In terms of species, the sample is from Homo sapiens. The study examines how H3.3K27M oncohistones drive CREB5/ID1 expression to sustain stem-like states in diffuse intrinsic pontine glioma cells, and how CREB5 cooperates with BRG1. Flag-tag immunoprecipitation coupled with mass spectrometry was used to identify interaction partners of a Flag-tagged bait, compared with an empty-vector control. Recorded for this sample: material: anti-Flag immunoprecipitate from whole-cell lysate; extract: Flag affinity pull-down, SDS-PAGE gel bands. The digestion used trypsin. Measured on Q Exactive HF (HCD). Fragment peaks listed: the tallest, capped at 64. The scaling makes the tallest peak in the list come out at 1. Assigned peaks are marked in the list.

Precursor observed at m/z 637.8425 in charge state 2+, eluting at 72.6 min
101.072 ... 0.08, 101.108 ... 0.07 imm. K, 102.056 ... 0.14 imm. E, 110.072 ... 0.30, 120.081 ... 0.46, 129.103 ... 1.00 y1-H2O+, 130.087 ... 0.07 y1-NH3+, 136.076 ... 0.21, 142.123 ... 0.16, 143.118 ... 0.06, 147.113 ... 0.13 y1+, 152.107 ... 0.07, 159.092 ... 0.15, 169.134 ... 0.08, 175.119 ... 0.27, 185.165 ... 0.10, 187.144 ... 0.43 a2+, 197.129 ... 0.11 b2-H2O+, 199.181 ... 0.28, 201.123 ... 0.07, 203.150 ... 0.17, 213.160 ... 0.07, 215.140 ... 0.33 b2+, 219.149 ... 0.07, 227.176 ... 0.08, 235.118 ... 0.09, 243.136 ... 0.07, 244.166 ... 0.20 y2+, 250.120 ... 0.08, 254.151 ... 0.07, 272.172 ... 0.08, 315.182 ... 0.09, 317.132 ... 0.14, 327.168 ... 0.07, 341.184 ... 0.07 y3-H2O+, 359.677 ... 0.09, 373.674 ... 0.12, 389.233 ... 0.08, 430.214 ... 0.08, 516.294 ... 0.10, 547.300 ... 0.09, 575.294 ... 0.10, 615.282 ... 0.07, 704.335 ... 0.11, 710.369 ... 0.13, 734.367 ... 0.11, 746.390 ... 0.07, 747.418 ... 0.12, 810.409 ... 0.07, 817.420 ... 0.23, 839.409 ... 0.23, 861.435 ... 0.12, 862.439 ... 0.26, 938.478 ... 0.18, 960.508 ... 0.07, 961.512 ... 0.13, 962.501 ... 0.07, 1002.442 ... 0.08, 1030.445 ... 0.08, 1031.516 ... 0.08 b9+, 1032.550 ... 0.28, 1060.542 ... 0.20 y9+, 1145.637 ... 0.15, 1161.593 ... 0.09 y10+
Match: LTEGVLM[Oxidation]RDPK (prob. 0.90)
Elemental formula: C54H95N15O18S
Calculated mass: 1273.6700 Da
Explained intensity: 31%
Cleavages seen: 4 of 10
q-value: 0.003
Stretches of unproven order: E3-D9